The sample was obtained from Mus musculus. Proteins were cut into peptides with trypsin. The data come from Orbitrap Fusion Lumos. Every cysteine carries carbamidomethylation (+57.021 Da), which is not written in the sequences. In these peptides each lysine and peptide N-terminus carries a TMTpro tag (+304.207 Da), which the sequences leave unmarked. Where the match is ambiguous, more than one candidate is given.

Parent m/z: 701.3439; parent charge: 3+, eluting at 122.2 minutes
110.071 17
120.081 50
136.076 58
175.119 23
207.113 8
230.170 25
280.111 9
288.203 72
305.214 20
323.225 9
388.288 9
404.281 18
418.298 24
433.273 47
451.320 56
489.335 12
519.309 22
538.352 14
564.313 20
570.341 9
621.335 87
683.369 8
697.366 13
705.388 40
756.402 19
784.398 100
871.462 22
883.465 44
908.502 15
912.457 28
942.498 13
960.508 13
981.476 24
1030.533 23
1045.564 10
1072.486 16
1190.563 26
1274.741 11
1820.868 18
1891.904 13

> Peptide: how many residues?
Length: 14 residues.

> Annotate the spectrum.
175.119  y1
288.203  y2
697.366  y5
883.465  y7
1030.533  y8
1190.563  y9
433.273  b1
564.313  b2
621.335  b3
784.398  b4
912.457  b5
1072.486  b6
756.402  a4
120.081  Imm-F
136.076  Imm-Y
305.214  cleaved tag

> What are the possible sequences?
QMGYQCFVSFFDLR [confident, 99%]

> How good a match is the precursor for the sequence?
The error is +0.6 ppm relative to the theoretical m/z of 701.3435.

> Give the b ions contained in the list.
b1, b2, b3, b4, b5 and b6.

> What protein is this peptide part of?
Eukaryotic translation initiation factor 3 subunit I (Eif3i, Q9QZD9), residues 115 to 128.